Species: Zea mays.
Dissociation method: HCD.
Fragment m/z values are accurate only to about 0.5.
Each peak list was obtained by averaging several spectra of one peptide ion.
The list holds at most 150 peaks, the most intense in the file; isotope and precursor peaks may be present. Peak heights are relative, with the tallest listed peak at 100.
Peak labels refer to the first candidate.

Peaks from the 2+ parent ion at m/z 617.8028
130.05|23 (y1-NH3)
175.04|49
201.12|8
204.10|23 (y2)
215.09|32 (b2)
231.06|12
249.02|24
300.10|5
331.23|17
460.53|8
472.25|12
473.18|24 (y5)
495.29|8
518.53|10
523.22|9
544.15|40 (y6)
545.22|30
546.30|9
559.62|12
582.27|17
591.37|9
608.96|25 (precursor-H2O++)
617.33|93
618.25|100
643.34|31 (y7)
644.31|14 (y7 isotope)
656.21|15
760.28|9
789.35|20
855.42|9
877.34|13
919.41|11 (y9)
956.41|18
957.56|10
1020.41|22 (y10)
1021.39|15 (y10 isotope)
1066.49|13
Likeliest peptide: TLTM(ox)EVAGDPGK
Confidence: 0.99
Competing matches: none close
Monoisotopic mass: 1233.5911 Da | Share of listed intensity explained: 32% | Cleavages seen: 6 of 11 | Stretches of unproven order: T1-L2, M4-E5, G8-P10, G11-K12